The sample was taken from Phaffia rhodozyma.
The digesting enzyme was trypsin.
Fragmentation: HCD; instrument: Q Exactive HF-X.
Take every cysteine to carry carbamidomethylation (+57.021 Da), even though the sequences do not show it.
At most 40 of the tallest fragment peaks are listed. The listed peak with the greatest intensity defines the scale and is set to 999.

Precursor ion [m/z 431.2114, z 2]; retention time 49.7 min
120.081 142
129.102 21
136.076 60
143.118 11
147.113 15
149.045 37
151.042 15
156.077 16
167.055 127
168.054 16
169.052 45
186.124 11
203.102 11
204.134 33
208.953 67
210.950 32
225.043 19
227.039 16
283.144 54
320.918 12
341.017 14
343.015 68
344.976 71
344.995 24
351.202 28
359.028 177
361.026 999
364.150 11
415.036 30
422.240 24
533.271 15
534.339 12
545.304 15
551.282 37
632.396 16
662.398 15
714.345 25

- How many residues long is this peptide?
  The peptide is 7 residues long.

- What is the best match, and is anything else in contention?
  FYEAFGK (confidence 0.99)

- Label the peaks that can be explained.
  y1+ +K (147.11), y2+ +G (204.13), y3+ +F (351.20), y4+ +A (422.24), y5+ +E (551.28), y6+ +Y (714.35), y1-H2O+ (129.10), y2-H2O+ (186.12), y5-H2O+ (533.27), a2+ (283.14), F immonium (120.08), Y immonium (136.08)

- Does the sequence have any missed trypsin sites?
  Missed cleavages: none.

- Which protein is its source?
  Heat shock protein 90 (A0A0F7SUB3), residues 383 to 389.

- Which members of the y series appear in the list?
  y1, y2, y3, y4, y5 and y6.

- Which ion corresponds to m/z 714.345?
  The ion y6+ gives the peak at m/z 714.345; it corresponds to the last 6 residues (YEAFGK), charge 1+.